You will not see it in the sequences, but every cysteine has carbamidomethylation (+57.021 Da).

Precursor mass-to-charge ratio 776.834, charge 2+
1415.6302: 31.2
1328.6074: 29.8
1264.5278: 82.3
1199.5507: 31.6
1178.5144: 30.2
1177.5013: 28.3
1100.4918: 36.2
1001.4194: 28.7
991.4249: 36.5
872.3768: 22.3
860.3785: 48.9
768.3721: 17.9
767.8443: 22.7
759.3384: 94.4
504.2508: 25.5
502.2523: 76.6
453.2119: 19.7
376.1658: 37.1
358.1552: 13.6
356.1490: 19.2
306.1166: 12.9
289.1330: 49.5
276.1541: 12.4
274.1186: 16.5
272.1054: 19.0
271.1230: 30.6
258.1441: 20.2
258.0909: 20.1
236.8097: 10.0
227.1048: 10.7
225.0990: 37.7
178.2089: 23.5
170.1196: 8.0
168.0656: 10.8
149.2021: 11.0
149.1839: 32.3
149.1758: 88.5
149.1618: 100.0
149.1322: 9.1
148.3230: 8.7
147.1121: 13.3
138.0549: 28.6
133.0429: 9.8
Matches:
- CKSWMTPCPEEK (confidence 99%)
Calculated mass: 1551.6520 Da
Share of listed intensity explained: 49%
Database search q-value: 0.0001
Observed mass: 1551.653 Da
Order taken from the database: C1-K2, P7-C8, P9-E10
Assigned peaks: a(1) = 133.0429, y(1) = 147.1121, internal PE = 227.1048, internal PC = 258.0909, y(2)-H2O = 258.1441, b(2)-H2O = 271.1230, b(2)-NH3 = 272.1054, internal SW = 274.1186, y(2) = 276.1541, b(2) = 289.1330, b(3)-H2O = 358.1552, b(3) = 376.1658, y(4) = 502.2523, y(6) = 759.3384, y(7) = 860.3785, y(8) = 991.4249, y(9) = 1177.5013, y(9) M+1 = 1178.5144, y(10) = 1264.5278
Likely also present: HSEVVEYYCNPR, 2+, precursor 776.85. Ions: b(2) = 225.0990, b(4) = 453.2119, y(6) = 872.3768, y(7) = 1001.4194, y(9) = 1199.5507, y(11) = 1415.6302

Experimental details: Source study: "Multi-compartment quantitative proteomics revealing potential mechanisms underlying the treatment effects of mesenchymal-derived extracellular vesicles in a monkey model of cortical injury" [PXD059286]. The sample is from Macaca mulatta. Experimental condition: material: depleted plasma; health: cortical injury of primary motor cortex; time: 14 days after injury (before second infusion). The digesting enzyme was trypsin. For these measurements the instrument was Orbitrap Fusion Lumos and fragmentation was done by HCD.